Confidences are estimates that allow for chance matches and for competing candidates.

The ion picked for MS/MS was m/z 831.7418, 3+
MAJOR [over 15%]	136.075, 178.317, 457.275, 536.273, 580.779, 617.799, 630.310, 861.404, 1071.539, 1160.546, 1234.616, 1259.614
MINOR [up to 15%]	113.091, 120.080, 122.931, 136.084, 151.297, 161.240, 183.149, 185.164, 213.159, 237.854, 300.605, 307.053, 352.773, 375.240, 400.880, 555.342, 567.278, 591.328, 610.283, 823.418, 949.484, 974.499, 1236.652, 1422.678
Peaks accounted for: immonium F = 120.080, immonium Y = 136.075, internal IV-CO = 185.164, internal IV = 213.159, y3 = 375.240, y9^2 = 536.273, b4 = 555.342, b9^2 = 580.779, y10^2 = 617.799, b10^2 = 630.310, y7 = 861.404, y8 = 974.499, y9 = 1071.539, b9 = 1160.546, y10 = 1234.616, b10 = 1259.614, b11 = 1422.678
Hits:
  RWIVFDDNNVYPIEQNDISR: 90%
Modifications: none | Monoisotopic mass: 2492.2084 Da | Measured neutral mass: 2492.204 Da | Stretches of unproven order: R1-V4, F5-N9, E14-D17, I18-R20

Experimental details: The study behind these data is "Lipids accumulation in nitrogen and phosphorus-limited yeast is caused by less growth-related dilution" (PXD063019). Species listed for the study: Yarrowia lipolytica and Rhodotorula toruloides. Protein cleavage by trypsin. The fragmentation method was HCD.